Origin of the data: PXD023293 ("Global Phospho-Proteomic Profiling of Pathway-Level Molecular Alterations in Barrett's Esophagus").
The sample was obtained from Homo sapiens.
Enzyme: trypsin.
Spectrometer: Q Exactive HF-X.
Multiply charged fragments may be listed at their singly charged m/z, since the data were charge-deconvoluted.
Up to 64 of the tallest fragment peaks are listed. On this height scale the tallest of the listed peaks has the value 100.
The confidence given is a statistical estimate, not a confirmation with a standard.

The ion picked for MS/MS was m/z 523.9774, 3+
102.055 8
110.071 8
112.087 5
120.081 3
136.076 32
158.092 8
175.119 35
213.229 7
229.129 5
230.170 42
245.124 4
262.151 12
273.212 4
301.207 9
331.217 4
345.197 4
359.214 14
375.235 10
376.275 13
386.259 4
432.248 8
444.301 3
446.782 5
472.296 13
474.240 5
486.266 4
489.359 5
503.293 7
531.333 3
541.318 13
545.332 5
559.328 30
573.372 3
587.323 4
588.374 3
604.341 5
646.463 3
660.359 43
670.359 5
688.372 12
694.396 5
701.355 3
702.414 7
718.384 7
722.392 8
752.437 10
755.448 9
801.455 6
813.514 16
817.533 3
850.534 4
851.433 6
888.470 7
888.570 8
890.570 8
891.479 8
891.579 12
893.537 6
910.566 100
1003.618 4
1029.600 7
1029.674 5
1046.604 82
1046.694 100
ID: [+229.1629]-AMLDPPK[+229.1629]PSR
Conf.: 0.99
Elemental formula: C64[13C]8H122N16[15N]2O18S
Calculated mass: 1568.9114 Da
Explained intensity: 36%
Protein: E3 ubiquitin-protein ligase RNF25 (RNF25, Q96BH1)
Position in protein: 335-344
Explained peaks: imm. R-NH3 at 112.087, y1-NH3 at 158.092, y1 at 175.119, whole tag at 230.170, y2-NH3 at 245.124, y2 at 262.151, a1 at 273.212, b1 at 301.207, b2 at 432.248, y6-H2O^2 at 446.782, b3 at 545.332, b4 at 660.359, y5 at 813.514, y6-NH3 at 893.537, y6 at 910.566